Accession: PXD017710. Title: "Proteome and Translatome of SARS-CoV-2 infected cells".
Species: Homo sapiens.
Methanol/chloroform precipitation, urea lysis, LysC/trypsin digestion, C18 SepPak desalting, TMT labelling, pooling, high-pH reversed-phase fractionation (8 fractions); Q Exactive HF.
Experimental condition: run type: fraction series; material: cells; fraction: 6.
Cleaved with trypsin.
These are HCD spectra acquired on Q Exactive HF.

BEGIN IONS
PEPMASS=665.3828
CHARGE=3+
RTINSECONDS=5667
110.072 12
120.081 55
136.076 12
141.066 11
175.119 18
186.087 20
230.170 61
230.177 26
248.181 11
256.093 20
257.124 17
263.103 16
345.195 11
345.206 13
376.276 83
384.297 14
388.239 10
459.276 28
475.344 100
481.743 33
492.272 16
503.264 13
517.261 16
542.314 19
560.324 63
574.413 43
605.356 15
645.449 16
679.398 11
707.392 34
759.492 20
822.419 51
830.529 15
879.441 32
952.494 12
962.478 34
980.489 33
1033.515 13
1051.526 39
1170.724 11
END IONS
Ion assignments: 376.276 [y1], 475.344 [y2], 574.413 [y3], 645.449 [y4], 759.492 [y5], 830.529 [y6], 388.239 [b2], 459.276 [b3], 560.324 [b4], 707.392 [b5], 822.419 [b6], 879.441 [b7], 980.489 [b8], 1051.526 [b9], 542.314 [b4-H2O], 962.478 [b8-H2O], 1033.515 [b9-H2O], 679.398 [a5], 952.494 [a8], 186.087 [AN internal], 257.124 [ANA internal], 263.103 [FD internal], 120.081 [imm F], 230.170 [whole tag]
ID: [TMT6plex]-GTATFDGTAIANAVVK[TMT6plex] (very high)
Chemical formula: C83[13C]8H150N20[15N]2O27
Intensity explained: 77%
Bond coverage: 14 of 15
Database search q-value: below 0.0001
Protein match: DNA mismatch repair protein Msh6 (MSH6, P52701)
Location: 1218-1233
Stretches of unproven order: G1-T2